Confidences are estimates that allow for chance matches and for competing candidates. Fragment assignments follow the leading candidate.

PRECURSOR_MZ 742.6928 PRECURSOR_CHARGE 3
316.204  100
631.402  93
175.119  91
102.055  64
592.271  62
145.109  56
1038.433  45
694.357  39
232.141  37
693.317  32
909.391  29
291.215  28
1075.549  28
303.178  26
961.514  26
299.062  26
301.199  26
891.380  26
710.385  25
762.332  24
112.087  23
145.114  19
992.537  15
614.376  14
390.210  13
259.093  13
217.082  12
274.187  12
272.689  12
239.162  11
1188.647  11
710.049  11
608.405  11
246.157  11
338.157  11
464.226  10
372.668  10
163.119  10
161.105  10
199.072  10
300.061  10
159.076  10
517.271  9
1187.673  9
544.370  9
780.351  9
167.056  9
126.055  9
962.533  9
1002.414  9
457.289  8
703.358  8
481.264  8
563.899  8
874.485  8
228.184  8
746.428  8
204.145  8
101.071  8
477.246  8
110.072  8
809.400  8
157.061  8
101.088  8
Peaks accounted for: 101.071 = imm(Q) | 102.055 = imm(E) | 112.087 = imm(R-NH3) | 145.109 = cleaved tag | 159.076 = int(AS) | 175.119 = y1 | 199.072 = int(DT-H2O) | 204.145 = a1 | 217.082 = int(DT) | 232.141 = b1 | 259.093 = int(EE) | 272.689 = y3 2+ | 303.178 = b2 | 316.204 = y4 2+ | 390.210 = b3 | 457.289 = int(SPK(+144.10)) | 477.246 = b4 | 481.264 = y7 2+ | 544.370 = y3 | 592.271 = b5 | 614.376 = y4-NH3 | 631.402 = y4 | 693.317 = b6 | 746.428 = y5 | 762.332 = b7-H2O | 780.351 = b7 | 809.400 = y13-NH3 2+ | 874.485 = y6 | 891.380 = b8-H2O | 909.391 = b8 | 961.514 = y7 | 1038.433 = b9 | 1075.549 = y8 | 1188.647 = y9
Leading candidate: (+144.10)-SASSDTSEELNSQDSPK(+144.10)R (almost certain, 99%)
Mods: an iTRAQ 4-plex tag on the N-terminus and an iTRAQ 4-plex tag on K17 | Monoisotopic mass: 2225.0651 Da | Precursor error: -3.8 ppm | Share of listed intensity explained: 70% | Bond coverage: 16 of 17 | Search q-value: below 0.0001 | Order not fixed by the main ion series: P16-K17

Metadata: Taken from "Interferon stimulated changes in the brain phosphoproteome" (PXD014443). Origin (species): Mus musculus. Sample details: material: primary astrocytes; extract: singly phosphorylated peptides; fraction: 2. The peptides come from proteins digested with trypsin. Spectra from Q Exactive.